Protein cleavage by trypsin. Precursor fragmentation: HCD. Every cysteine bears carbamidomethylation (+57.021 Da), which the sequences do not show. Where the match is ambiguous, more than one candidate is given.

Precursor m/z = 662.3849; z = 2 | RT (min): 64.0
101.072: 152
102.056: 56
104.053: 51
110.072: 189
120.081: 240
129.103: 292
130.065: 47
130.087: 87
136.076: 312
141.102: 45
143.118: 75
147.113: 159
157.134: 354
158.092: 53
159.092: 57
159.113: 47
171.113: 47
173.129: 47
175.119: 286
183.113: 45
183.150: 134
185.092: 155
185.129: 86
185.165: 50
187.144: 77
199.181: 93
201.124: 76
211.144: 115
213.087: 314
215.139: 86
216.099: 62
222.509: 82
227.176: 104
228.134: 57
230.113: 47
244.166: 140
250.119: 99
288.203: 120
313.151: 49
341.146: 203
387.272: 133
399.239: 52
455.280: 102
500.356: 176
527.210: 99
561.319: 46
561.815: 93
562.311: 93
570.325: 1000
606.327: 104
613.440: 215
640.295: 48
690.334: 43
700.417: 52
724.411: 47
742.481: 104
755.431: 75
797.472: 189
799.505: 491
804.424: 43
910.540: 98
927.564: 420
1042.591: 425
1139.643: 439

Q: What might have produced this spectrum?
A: AIPN[Deamidated]QGEILVIR 99%

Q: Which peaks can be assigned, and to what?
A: imm Q (101.072) | imm E (102.056) | a2 (157.134) | y1-NH3 (158.092) | y1 (175.119) | int IP-CO (183.150) | int PN[Deamidated]-CO (185.092) | b2 (185.129) | int IL-CO (199.181) | int IP (211.144) | int PN[Deamidated] (213.087) | int IL (227.176) | y2 (288.203) | int PN[Deamidated]Q (341.146) | y3 (387.272) | y8-H2O²⁺ (455.280) | y4 (500.356) | int PN[Deamidated]QGE (527.210) | y10-H2O²⁺ (561.319) | y10-NH3²⁺ (561.815) | y10-NH3²⁺ iso1 (562.311) | y10²⁺ (570.325) | y5 (613.440) | int PN[Deamidated]QGEI (640.295) | y6 (742.481) | y7 (799.505) | y8-NH3 (910.540) | y8 (927.564) | y9 (1042.591) | y10 (1139.643)

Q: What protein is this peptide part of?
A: Dynamin-2 (DNM2, P50570), residues 511 to 522.

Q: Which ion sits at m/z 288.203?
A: What appears at m/z 288.203 is y2, namely the last 2 residues (IR), charge 1+.